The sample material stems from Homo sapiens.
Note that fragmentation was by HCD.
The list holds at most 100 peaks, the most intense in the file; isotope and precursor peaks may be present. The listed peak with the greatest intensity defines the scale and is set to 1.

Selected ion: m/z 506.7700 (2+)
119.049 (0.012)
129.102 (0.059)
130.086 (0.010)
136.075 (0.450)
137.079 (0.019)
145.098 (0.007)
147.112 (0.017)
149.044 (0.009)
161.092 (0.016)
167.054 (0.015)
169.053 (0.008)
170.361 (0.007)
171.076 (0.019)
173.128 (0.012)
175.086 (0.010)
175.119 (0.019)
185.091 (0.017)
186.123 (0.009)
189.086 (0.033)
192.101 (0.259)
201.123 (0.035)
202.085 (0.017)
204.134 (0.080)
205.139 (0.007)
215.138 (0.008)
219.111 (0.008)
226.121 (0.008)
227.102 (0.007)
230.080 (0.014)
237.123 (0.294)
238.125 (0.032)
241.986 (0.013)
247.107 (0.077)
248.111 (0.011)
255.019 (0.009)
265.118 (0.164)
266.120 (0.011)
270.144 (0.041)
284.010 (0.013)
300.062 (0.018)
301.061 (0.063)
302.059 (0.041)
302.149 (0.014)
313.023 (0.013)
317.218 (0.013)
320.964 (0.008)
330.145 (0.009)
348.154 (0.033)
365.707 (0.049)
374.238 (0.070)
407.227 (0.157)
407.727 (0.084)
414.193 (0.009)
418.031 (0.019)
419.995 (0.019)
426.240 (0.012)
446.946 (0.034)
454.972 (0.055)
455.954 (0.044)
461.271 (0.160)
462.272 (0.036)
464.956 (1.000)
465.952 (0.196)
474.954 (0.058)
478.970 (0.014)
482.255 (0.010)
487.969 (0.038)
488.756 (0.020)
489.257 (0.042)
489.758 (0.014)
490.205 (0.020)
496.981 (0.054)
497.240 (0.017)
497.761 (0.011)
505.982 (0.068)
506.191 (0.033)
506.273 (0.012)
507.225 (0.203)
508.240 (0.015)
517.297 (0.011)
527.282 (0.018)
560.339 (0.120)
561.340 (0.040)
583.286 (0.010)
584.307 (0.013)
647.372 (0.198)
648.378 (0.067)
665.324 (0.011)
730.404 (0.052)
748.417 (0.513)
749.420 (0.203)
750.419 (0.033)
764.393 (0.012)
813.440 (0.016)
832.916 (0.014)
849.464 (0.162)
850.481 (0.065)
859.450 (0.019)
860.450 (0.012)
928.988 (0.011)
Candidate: YTTSVSGLGK - confident
Elemental formula: C44H73N11O16 | Calculated monoisotopic mass: 1011.5237 Da | Error: +1.7 ppm | Source protein: Serine/threonine-protein phosphatase 4 regulatory subunit 4 (PPP4R4, Q6NUP7) | Taxon: Homo sapiens | Precursor neutral mass: 1011.525 Da
Peak labels: 129.102 y1-H2O | 130.086 y1-NH3 | 136.075 imm Y | 137.079 imm Y+i | 147.112 y1 | 161.092 TS-CO internal | 171.076 TS-H2O internal | 186.123 y2-H2O | 189.086 TS internal | 204.134 y2 | 205.139 y2+i | 237.123 a2 | 238.125 a2+i | 247.107 b2-H2O | 248.111 b2-H2O+i | 265.118 b2 | 266.120 b2+i | 317.218 y3 | 348.154 b3-H2O | 365.707 y8-H2O(2+) | 374.238 y4 | 461.271 y5 | 462.272 y5+i | 497.761 p-H2O(2+) | 560.339 y6 | 561.340 y6+i | 647.372 y7 | 648.378 y7+i | 730.404 y8-H2O | 748.417 y8 | 749.420 y8+i | 750.419 y8+2i | 849.464 y9